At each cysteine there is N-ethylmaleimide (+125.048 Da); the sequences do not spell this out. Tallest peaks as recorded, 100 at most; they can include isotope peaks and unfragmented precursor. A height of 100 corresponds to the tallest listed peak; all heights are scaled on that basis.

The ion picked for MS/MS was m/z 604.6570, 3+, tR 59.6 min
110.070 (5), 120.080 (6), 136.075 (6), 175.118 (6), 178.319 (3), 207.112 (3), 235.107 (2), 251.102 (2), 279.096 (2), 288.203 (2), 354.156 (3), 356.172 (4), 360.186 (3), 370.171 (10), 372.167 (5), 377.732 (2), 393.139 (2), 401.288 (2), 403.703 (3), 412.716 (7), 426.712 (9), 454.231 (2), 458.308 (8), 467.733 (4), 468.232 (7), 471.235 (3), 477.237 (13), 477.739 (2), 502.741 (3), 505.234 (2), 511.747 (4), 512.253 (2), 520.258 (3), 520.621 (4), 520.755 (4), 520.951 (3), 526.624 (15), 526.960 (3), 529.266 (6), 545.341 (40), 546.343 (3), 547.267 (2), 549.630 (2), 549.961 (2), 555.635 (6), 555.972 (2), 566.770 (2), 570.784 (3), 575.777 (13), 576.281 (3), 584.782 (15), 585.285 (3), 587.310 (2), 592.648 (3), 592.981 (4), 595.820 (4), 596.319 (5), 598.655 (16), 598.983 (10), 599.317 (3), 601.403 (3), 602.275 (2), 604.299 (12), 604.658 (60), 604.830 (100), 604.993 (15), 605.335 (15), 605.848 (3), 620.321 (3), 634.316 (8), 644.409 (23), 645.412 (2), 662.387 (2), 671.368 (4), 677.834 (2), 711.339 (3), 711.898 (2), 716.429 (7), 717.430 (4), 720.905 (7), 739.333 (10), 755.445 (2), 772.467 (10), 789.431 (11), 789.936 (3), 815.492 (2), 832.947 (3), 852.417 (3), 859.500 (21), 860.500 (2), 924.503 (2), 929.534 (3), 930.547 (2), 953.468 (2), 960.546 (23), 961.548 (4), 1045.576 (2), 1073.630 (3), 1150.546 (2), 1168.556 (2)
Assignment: FSHVMHLTSQVSGLLR (99%)
Monoisotopic mass: 1810.9512 Da; Mass error: -1.1 ppm; Share of listed intensity explained: 63%; Cleavages seen: 15 of 15; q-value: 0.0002
Peaks accounted for: y1 175.118, y2 288.203, y3 401.288, y4 458.308, y5 545.341, y6 644.409, y7 772.467, y8 859.500, y9 960.546, y10 1073.630, y12 2+ 671.368, y13 2+ 720.905, y14 2+ 789.431, y14 3+ 526.624, y15 2+ 832.947, y15 3+ 555.635, b2 235.107, b3 372.167, b4 471.235, b5 602.275, b6 739.333, b6 2+ 370.171, b7 852.417, b7 2+ 426.712, b8 953.468, b8 2+ 477.237, b9 2+ 520.755, b10 1168.556, b10 2+ 584.782, b11 2+ 634.316, b12 2+ 677.834, y7-NH3 755.445, y7-H2O 2+ 377.732, y13-H2O 2+ 711.898, b3-H2O 354.156, b8-H2O 2+ 468.232, b9-H2O 2+ 511.747, b10-H2O 1150.546, b10-H2O 2+ 575.777, a2 207.112, a6 711.339, p-H2O 3+ 598.655, p 3+ 604.658, int(HVMH) 505.234, immonium H 110.070, immonium F 120.080, b8 2+ iso1 477.739, b9-H2O 2+ iso1 512.253, y14 3+ iso1 526.960, y5 iso1 546.343, y15 3+ iso1 555.972, b10-H2O 2+ iso1 576.281, b10 2+ iso1 585.285, p 3+ iso1 604.993, y6 iso1 645.412, y14 2+ iso1 789.936, y8 iso1 860.500, y9 iso1 961.548

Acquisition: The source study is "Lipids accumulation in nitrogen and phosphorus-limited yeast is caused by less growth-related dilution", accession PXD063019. Organisms in this study: Yarrowia lipolytica and Rhodotorula toruloides. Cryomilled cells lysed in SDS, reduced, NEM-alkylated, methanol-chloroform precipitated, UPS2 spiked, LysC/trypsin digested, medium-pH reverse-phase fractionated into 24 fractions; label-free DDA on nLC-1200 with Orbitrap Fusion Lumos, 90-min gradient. The sample: strain: IFO0880; material: cells; method: label-free data-dependent acquisition, Orbitrap Fusion Lumos. The proteins were cleaved with trypsin. Note that fragmentation was by HCD.